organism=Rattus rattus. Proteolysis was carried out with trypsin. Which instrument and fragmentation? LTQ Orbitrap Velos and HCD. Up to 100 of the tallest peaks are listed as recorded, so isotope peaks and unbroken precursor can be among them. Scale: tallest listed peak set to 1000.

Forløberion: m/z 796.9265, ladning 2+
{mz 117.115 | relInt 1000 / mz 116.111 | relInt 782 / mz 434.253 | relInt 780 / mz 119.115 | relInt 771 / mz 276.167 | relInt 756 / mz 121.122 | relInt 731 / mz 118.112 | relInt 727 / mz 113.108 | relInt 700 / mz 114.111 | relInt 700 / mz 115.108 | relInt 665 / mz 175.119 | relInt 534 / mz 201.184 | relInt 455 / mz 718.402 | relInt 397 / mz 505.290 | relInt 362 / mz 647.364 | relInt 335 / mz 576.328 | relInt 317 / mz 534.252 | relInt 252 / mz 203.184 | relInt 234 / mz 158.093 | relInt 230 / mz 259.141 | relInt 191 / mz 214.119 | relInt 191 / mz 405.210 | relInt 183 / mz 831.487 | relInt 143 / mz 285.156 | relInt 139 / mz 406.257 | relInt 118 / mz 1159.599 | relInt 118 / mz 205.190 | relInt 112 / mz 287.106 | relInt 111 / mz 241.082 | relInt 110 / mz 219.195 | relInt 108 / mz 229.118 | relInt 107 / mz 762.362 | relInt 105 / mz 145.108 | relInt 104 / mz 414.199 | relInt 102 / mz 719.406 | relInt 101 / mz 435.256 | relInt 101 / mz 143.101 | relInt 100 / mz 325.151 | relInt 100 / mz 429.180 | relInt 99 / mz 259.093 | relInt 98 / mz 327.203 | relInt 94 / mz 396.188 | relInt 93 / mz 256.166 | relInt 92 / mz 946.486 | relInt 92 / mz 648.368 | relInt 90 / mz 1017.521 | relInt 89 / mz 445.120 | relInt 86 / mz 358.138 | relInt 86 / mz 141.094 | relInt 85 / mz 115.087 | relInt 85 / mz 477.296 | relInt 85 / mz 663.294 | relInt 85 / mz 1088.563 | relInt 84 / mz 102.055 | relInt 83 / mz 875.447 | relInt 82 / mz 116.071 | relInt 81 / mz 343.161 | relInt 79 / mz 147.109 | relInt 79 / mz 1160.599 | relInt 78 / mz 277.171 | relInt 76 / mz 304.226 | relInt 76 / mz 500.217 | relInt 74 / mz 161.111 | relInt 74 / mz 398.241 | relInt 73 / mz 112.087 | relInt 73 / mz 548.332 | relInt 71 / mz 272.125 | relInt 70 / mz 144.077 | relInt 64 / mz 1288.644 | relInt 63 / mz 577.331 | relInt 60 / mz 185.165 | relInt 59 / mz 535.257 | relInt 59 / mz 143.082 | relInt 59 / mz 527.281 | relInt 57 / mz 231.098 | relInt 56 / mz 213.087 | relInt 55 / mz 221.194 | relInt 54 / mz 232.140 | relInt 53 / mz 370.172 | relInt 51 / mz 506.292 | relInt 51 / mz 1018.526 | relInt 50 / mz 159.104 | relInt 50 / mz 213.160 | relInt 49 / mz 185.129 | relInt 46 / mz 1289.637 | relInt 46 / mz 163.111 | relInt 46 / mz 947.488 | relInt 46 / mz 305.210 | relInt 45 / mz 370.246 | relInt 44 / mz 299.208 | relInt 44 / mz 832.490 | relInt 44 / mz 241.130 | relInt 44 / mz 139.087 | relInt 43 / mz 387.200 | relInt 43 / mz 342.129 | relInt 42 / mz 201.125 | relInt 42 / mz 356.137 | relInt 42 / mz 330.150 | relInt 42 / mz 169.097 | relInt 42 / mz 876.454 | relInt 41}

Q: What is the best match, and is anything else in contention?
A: (itraq8)-EAAAALVEEETR - 99%

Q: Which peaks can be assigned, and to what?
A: 102.055 imm(E); 112.087 imm(R-NH3); 113.108 reporter; 114.111 reporter; 115.087 internal AA-CO; 115.108 reporter; 116.111 reporter; 117.115 reporter; 118.112 reporter; 119.115 reporter; 121.122 reporter; 143.082 internal AA; 158.093 y1-NH3; 175.119 y1; 185.129 internal AL; 185.165 internal LV-CO; 201.125 internal VE-CO; 213.087 internal ET-H2O; 213.160 internal LV; 214.119 internal AAA; 229.118 internal VE; 231.098 internal ET; 241.082 internal EE-H2O; 256.166 internal AAL; 259.093 internal EE; 259.141 y2-NH3; 276.167 y2; 277.171 y2 iso1; 285.156 internal AAAA; 305.210 intact tag; 327.203 internal AAAL; 387.200 y3-H2O; 405.210 y3; 406.257 a1; 434.253 b1; 435.256 b1 iso1; 477.296 a2; 505.290 b2; 506.292 b2 iso1; 534.252 y4; 535.257 y4 iso1; 548.332 a3; 576.328 b3; 577.331 b3 iso1; 647.364 b4; 648.368 b4 iso1; 663.294 y5; 718.402 b5; 719.406 b5 iso1; 762.362 y6; 831.487 b6; 832.490 b6 iso1; 875.447 y7; 876.454 y7 iso1; 946.486 y8; 947.488 y8 iso1; 1017.521 y9; 1018.526 y9 iso1; 1088.563 y10; 1159.599 y11; 1160.599 y11 iso1

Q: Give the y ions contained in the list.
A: y1, y2, y3, y4, y5, y6, y7, y8, y9, y10 and y11.

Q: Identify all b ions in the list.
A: b1, b2, b3, b4, b5 and b6.

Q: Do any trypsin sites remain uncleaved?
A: None were missed.